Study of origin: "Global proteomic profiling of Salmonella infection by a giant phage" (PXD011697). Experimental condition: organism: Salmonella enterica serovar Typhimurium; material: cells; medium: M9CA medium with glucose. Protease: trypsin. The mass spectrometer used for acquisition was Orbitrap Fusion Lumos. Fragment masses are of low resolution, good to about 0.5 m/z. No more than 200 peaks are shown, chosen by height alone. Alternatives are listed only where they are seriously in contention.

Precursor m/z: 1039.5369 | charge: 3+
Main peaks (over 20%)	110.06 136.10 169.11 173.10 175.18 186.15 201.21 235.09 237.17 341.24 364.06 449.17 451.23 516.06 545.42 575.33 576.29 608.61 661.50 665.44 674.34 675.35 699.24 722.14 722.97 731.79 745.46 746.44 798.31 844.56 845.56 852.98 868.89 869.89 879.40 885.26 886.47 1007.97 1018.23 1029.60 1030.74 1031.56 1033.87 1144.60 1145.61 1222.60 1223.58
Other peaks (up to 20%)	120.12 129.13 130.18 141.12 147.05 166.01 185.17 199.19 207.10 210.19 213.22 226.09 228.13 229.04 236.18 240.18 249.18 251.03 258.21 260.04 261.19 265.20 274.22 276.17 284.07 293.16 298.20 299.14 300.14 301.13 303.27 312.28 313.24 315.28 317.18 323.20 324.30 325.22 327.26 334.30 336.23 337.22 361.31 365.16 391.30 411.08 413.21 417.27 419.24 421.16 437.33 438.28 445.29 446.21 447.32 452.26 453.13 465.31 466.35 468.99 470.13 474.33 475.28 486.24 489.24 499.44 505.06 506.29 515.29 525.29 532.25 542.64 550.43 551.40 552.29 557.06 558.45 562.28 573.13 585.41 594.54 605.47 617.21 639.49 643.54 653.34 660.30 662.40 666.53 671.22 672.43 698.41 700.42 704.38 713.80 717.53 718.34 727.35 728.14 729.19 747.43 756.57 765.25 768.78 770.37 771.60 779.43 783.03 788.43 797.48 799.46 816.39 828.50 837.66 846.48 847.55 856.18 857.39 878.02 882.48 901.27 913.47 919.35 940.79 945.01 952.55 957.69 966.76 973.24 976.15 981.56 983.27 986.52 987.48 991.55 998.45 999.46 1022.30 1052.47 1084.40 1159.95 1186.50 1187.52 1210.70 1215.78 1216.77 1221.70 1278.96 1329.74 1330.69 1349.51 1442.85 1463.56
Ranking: {"AEYTPHVDTGDYIIVLNADK(+57.02)VAVTGNKR": 0.75}
Annotation:
110.06 → immonium H
136.10 → immonium Y
173.10 → a2
175.18 → y1
201.21 → b2
303.27 → y2
417.27 → y3
465.31 → b4
474.33 → y4
562.28 → b5
575.33 → y5
674.34 → y6
675.35 → b12++
699.24 → b6
722.14 → y13++
745.46 → y7
746.44 → y7 M+1
788.43 → b14++
798.31 → b7
844.56 → y8
845.56 → y8 M+1
913.47 → b8
1029.60 → y9
1144.60 → y10
1186.50 → b11
1187.52 → b11 M+1
1215.78 → y11
1216.77 → y11 M+1
1329.74 → y12
1349.51 → b12
1442.85 → y13